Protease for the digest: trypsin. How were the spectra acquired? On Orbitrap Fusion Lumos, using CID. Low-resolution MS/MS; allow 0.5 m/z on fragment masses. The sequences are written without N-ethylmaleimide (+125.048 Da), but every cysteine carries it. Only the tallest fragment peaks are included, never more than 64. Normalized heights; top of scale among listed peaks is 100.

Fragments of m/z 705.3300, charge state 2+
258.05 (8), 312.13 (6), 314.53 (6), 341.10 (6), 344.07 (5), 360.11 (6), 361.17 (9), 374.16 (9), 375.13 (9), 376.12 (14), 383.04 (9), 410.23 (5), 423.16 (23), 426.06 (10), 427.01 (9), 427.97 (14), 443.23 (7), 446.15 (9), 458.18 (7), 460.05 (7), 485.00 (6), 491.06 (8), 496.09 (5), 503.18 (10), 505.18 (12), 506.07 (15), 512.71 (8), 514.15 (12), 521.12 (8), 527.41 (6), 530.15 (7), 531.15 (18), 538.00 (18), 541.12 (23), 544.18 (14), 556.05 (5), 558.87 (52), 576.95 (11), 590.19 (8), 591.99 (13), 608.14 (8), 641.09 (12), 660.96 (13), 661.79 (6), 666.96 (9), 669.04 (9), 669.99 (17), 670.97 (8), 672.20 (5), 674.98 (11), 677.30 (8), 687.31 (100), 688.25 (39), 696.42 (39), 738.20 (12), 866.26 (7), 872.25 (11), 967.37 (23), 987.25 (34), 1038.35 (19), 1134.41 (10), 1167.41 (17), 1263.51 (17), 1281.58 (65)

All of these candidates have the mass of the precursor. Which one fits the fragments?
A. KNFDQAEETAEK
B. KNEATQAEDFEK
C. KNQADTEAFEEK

Answer: B
Looking at matched b and y ions, we get 7 for A, 17 for B and 8 for C.

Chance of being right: 99%
Assignments:
* 1281.58 = y(11)
* 558.87 = b(10)-H2O++
* 696.42 = precursor-H2O++
* 987.25 = b(9)
* 423.16 = y(3)
* 967.37 = y(8)
* 1038.35 = y(9)
* 1167.41 = y(10)
* 1263.51 = b(11)
* 544.18 = b(5)
* 738.20 = y(6)
* 872.25 = b(8)
* 1134.41 = b(10)
* 426.06 = b(4)-NH3
* 521.12 = y(4)-NH3
* 258.05 = y(2)-H2O
* 443.23 = b(4)
* 866.26 = y(7)
* 672.20 = b(6)
* 344.07 = a(3)